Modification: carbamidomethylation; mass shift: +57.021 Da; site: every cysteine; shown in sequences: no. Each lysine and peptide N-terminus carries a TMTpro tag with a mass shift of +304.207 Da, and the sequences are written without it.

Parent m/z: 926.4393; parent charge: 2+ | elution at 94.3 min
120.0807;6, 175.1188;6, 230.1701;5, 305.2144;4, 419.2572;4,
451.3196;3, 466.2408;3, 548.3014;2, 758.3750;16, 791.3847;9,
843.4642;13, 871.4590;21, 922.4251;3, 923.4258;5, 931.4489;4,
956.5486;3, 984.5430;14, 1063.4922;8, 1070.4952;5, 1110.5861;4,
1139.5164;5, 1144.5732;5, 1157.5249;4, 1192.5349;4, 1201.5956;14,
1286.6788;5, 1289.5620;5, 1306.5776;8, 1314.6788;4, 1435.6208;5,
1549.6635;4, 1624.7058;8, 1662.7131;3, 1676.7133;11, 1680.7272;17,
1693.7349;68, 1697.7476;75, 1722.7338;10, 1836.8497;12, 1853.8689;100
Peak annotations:
m/z 120.0807: immonium F
m/z 175.1188: y1
m/z 305.2144: tag ion
m/z 419.2572: b1
m/z 466.2408: y4
m/z 548.3014: b2
m/z 791.3847: b4
m/z 922.4251: b5
Interpretation: NENEMFSMVFSGR
How sure: good, 90%
Close rivals: none found
Formula: C73[13C]7H123N19[15N]2O25S2
Mass error: +1.3 ppm
Share of listed intensity explained: 7%
Protein match: V-type proton ATPase 116 kDa subunit a 1 (Atp6v0a1, P25286)
Location: 435-447
Species: Rattus norvegicus

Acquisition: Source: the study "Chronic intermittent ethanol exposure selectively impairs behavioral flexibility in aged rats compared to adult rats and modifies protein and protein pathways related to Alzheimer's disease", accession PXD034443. The sample under study is from Rattus norvegicus. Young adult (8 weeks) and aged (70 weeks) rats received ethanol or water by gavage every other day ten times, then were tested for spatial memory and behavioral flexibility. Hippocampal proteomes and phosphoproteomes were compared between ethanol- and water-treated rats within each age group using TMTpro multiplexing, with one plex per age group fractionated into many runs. Conditions of this sample: material: hippocampus; time: young adult (8 weeks old at start); tmt mix: ethanol gavage and water gavage rats; fraction: 4. The sample was digested using trypsin. Instrument = Q Exactive HF.